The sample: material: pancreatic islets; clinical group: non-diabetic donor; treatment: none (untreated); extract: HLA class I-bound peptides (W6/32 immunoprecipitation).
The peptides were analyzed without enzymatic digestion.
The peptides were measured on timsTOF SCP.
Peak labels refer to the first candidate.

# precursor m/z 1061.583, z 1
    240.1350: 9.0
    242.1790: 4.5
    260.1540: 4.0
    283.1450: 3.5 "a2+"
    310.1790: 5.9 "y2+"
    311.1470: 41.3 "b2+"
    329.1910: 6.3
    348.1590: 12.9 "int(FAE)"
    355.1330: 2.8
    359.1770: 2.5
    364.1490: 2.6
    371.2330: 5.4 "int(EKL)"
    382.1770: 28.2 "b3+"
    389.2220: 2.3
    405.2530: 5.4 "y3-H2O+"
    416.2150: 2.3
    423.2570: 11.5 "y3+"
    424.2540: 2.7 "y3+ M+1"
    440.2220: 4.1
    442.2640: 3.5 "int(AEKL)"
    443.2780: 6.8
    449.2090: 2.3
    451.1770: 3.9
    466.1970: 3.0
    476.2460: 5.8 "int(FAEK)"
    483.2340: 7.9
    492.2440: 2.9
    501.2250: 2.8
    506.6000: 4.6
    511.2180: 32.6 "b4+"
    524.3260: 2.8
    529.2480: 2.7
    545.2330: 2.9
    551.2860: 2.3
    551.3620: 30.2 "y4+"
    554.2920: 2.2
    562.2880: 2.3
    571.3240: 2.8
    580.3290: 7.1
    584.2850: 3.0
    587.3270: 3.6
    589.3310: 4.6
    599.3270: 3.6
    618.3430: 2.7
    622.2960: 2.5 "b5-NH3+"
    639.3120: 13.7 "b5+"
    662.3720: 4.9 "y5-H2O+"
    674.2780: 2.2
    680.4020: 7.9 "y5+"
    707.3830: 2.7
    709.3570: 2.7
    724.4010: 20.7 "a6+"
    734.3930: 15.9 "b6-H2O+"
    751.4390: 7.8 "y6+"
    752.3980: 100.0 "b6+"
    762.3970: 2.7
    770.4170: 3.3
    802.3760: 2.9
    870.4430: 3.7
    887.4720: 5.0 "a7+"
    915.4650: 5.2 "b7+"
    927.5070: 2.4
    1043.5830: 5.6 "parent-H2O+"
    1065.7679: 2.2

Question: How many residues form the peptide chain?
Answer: 8 amino acid residues.

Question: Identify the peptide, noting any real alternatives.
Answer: YFAEKLYK
Assignment confidence: confident, 99%

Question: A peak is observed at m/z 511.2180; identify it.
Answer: m/z 511.2180 corresponds to b4+, i.e. the first 4 residues (YFAE), charge 1+.